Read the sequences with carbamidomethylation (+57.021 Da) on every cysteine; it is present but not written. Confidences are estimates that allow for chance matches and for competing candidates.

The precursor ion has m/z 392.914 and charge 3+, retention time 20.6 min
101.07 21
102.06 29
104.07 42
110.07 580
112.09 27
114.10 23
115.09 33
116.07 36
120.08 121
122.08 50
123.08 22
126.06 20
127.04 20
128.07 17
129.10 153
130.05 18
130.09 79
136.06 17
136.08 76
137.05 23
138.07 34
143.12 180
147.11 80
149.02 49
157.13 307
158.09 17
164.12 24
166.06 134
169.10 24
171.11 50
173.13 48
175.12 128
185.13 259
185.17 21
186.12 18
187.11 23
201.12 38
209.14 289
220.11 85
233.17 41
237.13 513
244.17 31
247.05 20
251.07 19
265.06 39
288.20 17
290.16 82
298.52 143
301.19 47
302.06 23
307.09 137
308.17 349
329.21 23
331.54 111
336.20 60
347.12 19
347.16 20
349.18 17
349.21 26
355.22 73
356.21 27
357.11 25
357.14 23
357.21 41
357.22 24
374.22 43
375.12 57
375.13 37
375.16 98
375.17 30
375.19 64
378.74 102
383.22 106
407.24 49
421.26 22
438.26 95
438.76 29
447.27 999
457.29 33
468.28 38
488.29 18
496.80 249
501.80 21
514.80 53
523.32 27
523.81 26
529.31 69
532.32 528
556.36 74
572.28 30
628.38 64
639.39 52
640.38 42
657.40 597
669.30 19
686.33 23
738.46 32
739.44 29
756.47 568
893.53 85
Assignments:
110.07	imm H
112.09	imm R-NH3
129.10	y1-H2O
130.09	y1-NH3
143.12	internal AV-CO
147.11	y1
157.13	a2
171.11	internal AV
173.13	internal VT-CO
185.13	b2
201.12	internal VT
209.14	internal VH-CO
237.13	internal VH
244.17	y2
298.52	y8³⁺
301.19	y3
308.17	internal AVH
329.21	y6²⁺
331.54	y9³⁺
336.20	internal VHV
355.22	y10³⁺
357.22	internal TVR
378.74	y7²⁺
407.24	internal AVHV
421.26	b4
438.26	y8-H2O²⁺
438.76	y8-NH3²⁺
447.27	y8²⁺
457.29	y4
488.29	y9-NH3²⁺
496.80	y9²⁺
523.32	y10-H2O²⁺
523.81	y10-NH3²⁺
532.32	y10²⁺
556.36	y5
639.39	y6-H2O
640.38	y6-NH3
657.40	y6
738.46	y7-H2O
739.44	y7-NH3
756.47	y7
893.53	y8
Potential peptides:
* IAVHVTVRGPK | confident
Formula: C53H93N17O13; Theoretical neutral mass: 1175.7139 Da; Bonds covered: 10 of 10; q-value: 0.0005; Measured neutral mass: 1175.720 Da; Residues the ladder does not order: none

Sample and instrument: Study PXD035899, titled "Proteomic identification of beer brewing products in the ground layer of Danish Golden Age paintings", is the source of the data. Recorded for this sample: material: painting ground layer (canvas). The proteins had been digested by trypsin. Tandem mass spectra were obtained on Q Exactive HF by means of HCD fragmentation.